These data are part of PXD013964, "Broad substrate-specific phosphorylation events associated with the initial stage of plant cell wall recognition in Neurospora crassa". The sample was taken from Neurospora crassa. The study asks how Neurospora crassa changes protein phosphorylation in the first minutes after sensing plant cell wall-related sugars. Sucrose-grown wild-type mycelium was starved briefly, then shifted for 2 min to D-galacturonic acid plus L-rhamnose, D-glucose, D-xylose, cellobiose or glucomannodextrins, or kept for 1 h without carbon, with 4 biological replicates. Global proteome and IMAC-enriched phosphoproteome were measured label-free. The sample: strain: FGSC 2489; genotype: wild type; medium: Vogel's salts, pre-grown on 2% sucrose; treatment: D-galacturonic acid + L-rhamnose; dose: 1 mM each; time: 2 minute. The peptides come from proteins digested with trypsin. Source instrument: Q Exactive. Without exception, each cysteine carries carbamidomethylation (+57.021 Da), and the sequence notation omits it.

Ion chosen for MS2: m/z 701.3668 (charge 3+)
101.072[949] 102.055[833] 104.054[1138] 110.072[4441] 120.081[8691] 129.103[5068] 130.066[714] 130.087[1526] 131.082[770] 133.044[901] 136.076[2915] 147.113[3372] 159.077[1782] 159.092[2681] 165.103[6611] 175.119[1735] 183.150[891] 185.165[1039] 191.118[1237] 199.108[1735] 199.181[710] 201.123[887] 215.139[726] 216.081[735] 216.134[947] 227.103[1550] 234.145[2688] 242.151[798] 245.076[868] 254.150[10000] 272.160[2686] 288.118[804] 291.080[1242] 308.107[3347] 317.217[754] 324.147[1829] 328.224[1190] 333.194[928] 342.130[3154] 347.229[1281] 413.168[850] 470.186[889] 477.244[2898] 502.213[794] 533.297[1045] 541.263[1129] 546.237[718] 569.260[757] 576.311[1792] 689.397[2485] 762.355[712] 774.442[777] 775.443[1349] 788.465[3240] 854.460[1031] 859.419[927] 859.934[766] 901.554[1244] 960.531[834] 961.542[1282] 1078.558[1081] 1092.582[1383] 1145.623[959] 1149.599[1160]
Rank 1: ASLLPEDAGVASHASSYVLSK, 90%
Chemical formula: C92H148N24O32; Calculated mass: 2101.0691 Da; Matched intensity: 42%; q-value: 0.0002; Source protein: MICOS complex subunit mic60 (mic60, Q7SFD8); Organism: Neurospora crassa; Residues the ladder does not order: A1-S2, P5-V10, S12-H13, A14-V18
Peak assignments: b3-18 = 254.150; y1-18 = 129.103; immonium H = 110.072; y1 = 147.113; internal PED = 342.130; immonium Y = 136.076; y2 = 234.145; b3 = 272.160; b2 = 159.077; y1-17 = 130.087; y3 = 347.229; y11 = 1149.599; y10 = 1078.558; y8 = 854.460; y2-18 = 216.134; y17^2 = 859.419; internal PEDAG = 470.186; internal PEDA = 413.168; immonium E = 102.055; a2 = 131.082; internal PEDAGV = 569.260; y4-17^2 = 215.139